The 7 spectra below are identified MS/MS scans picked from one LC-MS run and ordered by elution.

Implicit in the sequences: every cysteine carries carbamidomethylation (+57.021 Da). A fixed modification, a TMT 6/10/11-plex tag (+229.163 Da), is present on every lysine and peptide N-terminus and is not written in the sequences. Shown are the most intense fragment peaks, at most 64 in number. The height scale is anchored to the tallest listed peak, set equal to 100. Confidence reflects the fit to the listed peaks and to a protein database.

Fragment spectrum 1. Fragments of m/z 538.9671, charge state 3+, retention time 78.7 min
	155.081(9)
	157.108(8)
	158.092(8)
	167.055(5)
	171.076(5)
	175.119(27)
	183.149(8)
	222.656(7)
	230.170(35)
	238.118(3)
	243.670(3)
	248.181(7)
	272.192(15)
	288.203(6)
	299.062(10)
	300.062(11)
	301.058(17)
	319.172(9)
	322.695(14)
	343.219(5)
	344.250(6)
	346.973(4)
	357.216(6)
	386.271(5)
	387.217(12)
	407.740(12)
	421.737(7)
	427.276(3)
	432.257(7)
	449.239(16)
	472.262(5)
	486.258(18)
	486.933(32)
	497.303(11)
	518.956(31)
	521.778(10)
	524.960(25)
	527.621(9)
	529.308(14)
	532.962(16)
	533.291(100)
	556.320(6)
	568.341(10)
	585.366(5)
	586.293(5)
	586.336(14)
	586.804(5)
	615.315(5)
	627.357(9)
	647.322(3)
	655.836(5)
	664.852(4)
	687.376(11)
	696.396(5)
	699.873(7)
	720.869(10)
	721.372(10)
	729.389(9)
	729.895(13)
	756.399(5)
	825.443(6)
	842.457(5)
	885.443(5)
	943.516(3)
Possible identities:
#1 RQAQEEAERLR | 0.99
Ions assigned: 533.29 parent-17^3+ | 230.17 tag ion | 175.12 y_1 | 486.26 b_6^2+ | 532.96 parent-18^3+ | 322.70 y_5^2+ | 387.22 y_6^2+ | 497.30 b_2-17 | 568.34 b_3-17 | 521.78 b_7^2+ | 627.36 y_5-17 | 158.09 y_1-17 | 157.11 y_1-18 | 421.74 b_5^2+ | 222.66 y_3^2+ | 825.44 b_5-17 | 288.20 y_2 | 357.22 b_4^2+ | 556.32 y_4-17 | 696.40 b_4-17 | 386.27 b_1 | 615.32 y_10^2+ | 756.40 y_6-17 | 586.29 b_8^2+ | 655.84 b_9-17^2+ | 585.37 b_3 | 885.44 y_7-17 | 427.28 y_3-17

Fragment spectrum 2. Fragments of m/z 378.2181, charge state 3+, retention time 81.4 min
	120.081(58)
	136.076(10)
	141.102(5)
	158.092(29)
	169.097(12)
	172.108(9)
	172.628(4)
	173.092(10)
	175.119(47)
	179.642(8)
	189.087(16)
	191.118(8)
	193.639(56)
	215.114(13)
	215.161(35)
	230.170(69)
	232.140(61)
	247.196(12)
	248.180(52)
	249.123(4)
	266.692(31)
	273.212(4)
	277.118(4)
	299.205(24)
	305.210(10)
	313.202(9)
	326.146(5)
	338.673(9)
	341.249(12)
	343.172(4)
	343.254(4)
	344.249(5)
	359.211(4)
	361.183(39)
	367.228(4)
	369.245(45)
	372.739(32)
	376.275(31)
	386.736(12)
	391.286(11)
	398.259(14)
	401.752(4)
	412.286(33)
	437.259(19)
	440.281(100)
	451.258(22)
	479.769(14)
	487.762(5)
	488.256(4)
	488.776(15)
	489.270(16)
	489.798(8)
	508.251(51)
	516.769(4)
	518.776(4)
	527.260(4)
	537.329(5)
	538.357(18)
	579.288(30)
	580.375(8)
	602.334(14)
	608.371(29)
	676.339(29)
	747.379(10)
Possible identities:
#1 RAPAFEGR | 0.99
Ions assigned: 440.28 b_2-17 | 230.17 tag ion | 232.14 y_2 | 120.08 Imm-F | 193.64 b_1^2+ | 508.25 y_4 | 175.12 y_1 | 361.18 y_3 | 579.29 y_5 | 676.34 y_6 | 158.09 y_1-17 | 608.37 b_4-17 | 451.26 b_6^2+ | 479.77 b_7^2+ | 215.11 y_2-17 | 169.10 int AP | 386.74 b_5^2+ | 747.38 y_7 | 338.67 y_6^2+ | 313.20 b_4^2+ | 141.10 int AP-28 | 537.33 b_3-17 | 277.12 int FE | 343.17 y_3-18 | 249.12 int FE-28

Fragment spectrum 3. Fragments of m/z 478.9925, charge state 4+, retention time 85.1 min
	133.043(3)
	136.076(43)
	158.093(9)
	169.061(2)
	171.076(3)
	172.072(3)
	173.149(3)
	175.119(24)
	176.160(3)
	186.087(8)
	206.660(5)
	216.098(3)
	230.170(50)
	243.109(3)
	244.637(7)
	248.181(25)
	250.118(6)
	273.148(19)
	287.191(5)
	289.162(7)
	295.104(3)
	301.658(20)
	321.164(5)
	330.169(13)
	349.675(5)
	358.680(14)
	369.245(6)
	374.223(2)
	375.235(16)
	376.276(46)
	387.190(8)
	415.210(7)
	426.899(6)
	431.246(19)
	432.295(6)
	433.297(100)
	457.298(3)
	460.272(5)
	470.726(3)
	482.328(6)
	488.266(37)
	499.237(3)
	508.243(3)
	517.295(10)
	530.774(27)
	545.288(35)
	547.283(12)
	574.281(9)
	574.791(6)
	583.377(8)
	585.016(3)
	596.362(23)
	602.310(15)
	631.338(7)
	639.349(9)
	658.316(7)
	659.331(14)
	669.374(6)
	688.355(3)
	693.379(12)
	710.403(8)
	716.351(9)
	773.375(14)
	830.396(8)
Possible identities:
#1 GSGGGGGGGGQGSTNYGK | 0.99
Ions assigned: 433.30 y_2 | 230.17 tag ion | 376.28 y_1 | 136.08 Imm-Y | 488.27 b_4 | 545.29 b_5 | 596.36 y_3 | 431.25 b_3 | 602.31 b_6 | 773.38 b_9 | 659.33 b_7 | 693.38 y_4-17 | 517.30 a_5 | 158.09 int GQ-28 | 716.35 b_8 | 710.40 y_4 | 186.09 int GQ | 830.40 b_10 | 631.34 a_7 | 287.19 b_1 | 460.27 a_4 | 243.11 int GGQ | 216.10 int TN | 172.07 int GGG | 688.36 a_8 | 374.22 b_2

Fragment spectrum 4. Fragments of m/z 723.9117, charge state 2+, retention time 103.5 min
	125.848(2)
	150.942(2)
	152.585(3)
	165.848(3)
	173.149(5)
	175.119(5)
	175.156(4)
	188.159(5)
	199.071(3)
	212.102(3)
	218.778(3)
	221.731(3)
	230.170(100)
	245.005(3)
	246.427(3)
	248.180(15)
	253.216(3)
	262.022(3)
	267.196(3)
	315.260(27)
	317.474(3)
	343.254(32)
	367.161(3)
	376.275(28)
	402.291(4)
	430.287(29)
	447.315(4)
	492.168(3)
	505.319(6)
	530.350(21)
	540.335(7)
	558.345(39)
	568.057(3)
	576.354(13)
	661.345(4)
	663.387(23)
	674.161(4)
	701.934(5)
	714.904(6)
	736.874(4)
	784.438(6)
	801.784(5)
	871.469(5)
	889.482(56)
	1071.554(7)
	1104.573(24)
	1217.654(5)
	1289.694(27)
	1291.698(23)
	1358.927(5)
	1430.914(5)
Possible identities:
#1 LSQPESAEK | 0.99
Ions assigned: 230.17 tag ion | 889.48 y_6 | 558.35 b_3 | 343.25 b_1 | 430.29 b_2 | 376.28 y_1 | 315.26 a_1 | 1104.57 y_8 | 663.39 y_4 | 530.35 a_3 | 576.35 y_3 | 1071.55 b_8 | 540.34 b_3-18 | 505.32 y_2 | 714.90 parent-18^2+ | 784.44 b_5 | 871.47 b_6 | 402.29 a_2

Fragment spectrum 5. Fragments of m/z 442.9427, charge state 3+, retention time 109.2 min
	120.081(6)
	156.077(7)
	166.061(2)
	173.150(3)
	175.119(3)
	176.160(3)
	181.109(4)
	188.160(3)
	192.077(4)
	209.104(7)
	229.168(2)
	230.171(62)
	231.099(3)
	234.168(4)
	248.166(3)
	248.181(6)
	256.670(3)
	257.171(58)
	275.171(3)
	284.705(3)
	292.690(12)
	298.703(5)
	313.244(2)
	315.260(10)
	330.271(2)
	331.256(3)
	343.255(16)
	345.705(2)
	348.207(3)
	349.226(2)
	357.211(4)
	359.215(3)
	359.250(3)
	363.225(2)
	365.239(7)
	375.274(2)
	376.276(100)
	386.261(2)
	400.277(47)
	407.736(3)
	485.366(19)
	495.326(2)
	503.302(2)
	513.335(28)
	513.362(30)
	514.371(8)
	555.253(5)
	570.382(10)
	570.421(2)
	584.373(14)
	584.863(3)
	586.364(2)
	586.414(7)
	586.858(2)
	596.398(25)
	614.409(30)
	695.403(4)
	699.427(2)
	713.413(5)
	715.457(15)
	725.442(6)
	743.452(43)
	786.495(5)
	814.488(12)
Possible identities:
#1 LGLTEAHK | 0.99
Ions assigned: 376.28 y_1 | 230.17 tag ion | 257.17 y_2^2+ | 400.28 b_2 | 743.45 b_5 | 614.41 b_4 | 513.36 b_3 | 513.34 y_2 | 596.40 b_4-18 | 485.37 a_3 | 343.26 b_1 | 715.46 a_5 | 584.37 y_3 | 814.49 b_6 | 292.69 y_3^2+ | 315.26 a_1 | 209.10 int AH | 586.41 a_4 | 725.44 b_5-18 | 713.41 y_4 | 786.50 a_6 | 181.11 int AH-28 | 357.21 y_4^2+ | 695.40 y_4-18 | 231.10 int TE | 407.74 y_5^2+ | 348.21 y_4-18^2+ | 359.25 y_1-17 | 495.33 y_2-18

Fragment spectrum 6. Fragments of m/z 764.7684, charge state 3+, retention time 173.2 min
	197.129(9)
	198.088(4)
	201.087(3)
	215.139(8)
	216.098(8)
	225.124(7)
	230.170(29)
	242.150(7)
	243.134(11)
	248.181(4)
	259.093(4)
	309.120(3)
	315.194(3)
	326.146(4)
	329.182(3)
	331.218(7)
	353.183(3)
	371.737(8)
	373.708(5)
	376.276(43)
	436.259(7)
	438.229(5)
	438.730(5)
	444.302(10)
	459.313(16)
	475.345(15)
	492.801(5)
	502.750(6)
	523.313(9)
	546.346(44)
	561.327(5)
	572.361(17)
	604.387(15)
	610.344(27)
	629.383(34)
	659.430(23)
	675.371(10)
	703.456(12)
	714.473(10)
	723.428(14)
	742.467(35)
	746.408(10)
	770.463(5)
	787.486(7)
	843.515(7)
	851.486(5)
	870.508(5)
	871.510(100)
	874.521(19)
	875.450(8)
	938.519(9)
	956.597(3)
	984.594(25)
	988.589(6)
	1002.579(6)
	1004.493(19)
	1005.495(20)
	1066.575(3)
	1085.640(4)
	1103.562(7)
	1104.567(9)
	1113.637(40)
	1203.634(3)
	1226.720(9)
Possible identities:
#1 TLQGLEIELQSQLSM[Oxidation]K | 0.85
#2 TIQGLEIELQSQLSM[Oxidation]K | 0.15
Ions assigned (first sequence): 871.51 b_6 | 546.35 y_3-64 | 376.28 y_1 | 1113.64 b_8 | 742.47 b_5 | 629.38 b_4 | 230.17 tag ion | 610.34 y_3 | 984.59 b_7 | 659.43 y_4-64 | 874.52 y_6-64 | 572.36 b_3 | 459.31 y_2-64 | 723.43 y_4 | 243.13 int LE | 714.47 a_5 | 444.30 b_2 | 938.52 y_6 | 1226.72 b_9 | 523.31 y_2 | 216.10 int QS | 215.14 int LE-28 | 242.15 int LQ | 225.12 int LE-18 | 787.49 y_5-64 | 843.52 a_6 | 331.22 b_1 | 1002.58 y_7-64 | 851.49 y_5 | 1085.64 a_8 | 198.09 int QS-18 | 329.18 int LQS | 956.60 a_7 | 1066.58 y_7

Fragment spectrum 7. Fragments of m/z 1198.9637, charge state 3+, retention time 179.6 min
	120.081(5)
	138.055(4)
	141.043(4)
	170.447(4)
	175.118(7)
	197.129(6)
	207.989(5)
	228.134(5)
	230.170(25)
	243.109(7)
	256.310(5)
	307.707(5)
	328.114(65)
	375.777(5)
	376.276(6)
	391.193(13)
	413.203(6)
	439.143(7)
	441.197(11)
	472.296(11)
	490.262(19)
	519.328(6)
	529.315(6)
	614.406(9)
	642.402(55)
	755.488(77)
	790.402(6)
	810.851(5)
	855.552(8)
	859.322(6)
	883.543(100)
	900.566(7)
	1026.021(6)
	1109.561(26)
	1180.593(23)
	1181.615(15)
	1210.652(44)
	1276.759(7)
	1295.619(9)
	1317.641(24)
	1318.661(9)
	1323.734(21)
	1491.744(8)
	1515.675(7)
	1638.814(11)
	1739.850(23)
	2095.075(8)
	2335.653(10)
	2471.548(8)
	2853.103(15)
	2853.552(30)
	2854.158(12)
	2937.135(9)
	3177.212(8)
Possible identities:
#1 LEGLIQPDDLINQLTFIM[Oxidation]DANQTYLVSER | 0.90
Ions assigned: 883.54 b_6 | 755.49 b_5 | 328.11 int PDD | 642.40 b_4 | 1210.65 b_9 | 1109.56 y_9 | 230.17 tag ion | 1739.85 y_15-64 | 1180.59 y_10 | 1323.73 b_10 | 490.26 y_4 | 391.19 y_3 | 1638.81 y_14-64 | 472.30 b_2 | 441.20 int PDDL | 614.41 a_4 | 1295.62 y_11 | 1491.74 y_13-64 | 855.55 a_6 | 243.11 int NQ | 175.12 y_1 | 529.32 b_3 | 120.08 Imm-F | 228.13 int IN

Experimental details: Source species: Homo sapiens. The sample: material: lung tissue; clinical group: never-smoker lung adenocarcinoma without EGFR or ALK alteration; extract: tryptic peptides, high-pH reversed-phase fraction, global proteome; fraction: 11. The sample was digested using trypsin. Instrument and fragmentation method: Q Exactive, HCD.